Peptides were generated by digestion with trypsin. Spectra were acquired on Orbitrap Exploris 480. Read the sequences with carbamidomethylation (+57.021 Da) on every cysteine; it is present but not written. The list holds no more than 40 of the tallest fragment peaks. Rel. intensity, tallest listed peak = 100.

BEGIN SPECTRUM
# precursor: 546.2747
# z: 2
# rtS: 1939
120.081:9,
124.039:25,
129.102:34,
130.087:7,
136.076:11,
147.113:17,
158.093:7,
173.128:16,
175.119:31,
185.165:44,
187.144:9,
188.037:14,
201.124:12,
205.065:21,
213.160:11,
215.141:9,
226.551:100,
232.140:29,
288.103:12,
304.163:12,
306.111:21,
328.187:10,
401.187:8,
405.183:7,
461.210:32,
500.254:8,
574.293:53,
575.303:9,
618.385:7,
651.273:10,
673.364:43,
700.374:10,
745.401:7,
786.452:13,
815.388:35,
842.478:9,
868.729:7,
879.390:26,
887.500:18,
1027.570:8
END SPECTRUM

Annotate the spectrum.
| m/z | ion |
|---|---|
| 175.119 | y1 +R |
| 232.140 | y2 +G |
| 461.210 | y5 +GGD |
| 574.293 | y6 +I |
| 673.364 | y7 +V |
| 786.452 | y8 +L |
| 887.500 | y9 +T |
| 205.065 | b2 +GM[Oxidation] |
| 306.111 | b3 +T |
| 745.401 | b8 |
| 158.093 | y1-NH3 |
| 288.103 | b3-H2O |
| 401.187 | b4-H2O |
| 500.254 | b5-H2O |

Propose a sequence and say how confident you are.
GM[Oxidation]TLVIGGDGR, 90%; VIDIM[Oxidation]AEER, 5%
More than one peptide fits the precursor and some of the fragments.